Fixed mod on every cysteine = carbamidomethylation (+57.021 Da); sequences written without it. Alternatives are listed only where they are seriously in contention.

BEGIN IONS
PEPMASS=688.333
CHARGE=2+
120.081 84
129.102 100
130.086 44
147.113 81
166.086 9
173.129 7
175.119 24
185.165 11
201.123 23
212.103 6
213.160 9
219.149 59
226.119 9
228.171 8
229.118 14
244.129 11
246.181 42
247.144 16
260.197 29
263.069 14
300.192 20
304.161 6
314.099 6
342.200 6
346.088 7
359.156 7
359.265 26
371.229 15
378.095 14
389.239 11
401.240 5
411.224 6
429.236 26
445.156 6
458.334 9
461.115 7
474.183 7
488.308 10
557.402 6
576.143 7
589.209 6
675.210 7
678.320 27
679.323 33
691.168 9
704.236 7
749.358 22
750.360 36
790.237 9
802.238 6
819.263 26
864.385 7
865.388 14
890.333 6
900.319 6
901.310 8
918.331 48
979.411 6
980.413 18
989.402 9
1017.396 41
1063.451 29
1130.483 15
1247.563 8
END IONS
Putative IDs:
#1 KDDDDDDVVLVK: 0.99
PTMs: none; Calculated mass: 1374.6515 Da; Matched intensity: 49%; Source protein: Chromodomain-helicase-DNA-binding protein Mi-2 homolog isoform X1 (LOC118266664, A0A2H1WZF7); Protein positions: 1683-1694; Protein's organism: Spodoptera frugiperda; Precursor neutral mass: 1374.651 Da; Residues the ladder does not order: none
Annotated peaks: y1-H2O (129.10), y1-NH3 (130.09), y1 (147.11), b2-H2O (226.12), y2-H2O (228.17), b2 (244.13), y2 (246.18), int DDD (346.09), b3 (359.16), y3 (359.27), int DDDV (445.16), y4 (458.33), int DDDD (461.12), b4 (474.18), y5 (557.40), b5 (589.21), parent-H2O^2 (679.32), b6 (704.24), b7-NH3 (802.24), b7 (819.26), a8 (890.33), b8-H2O (900.32), b8-NH3 (901.31), b8 (918.33), a9 (989.40), b9 (1017.40), b10 (1130.48), y11 (1247.56)

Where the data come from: Organisms in this study: Spodoptera frugiperda and Trichoplusia ni. Recorded for this sample: strain: Sf21; material: cells; extract: tryptic peptides, high pH reversed-phase prefractionated; method: MaxQuant Andromeda peak list, HCD FTMS. The peptides result from digestion with trypsin. Fragment m/z values are singly charged equivalents where a charge could be assigned, and as recorded otherwise.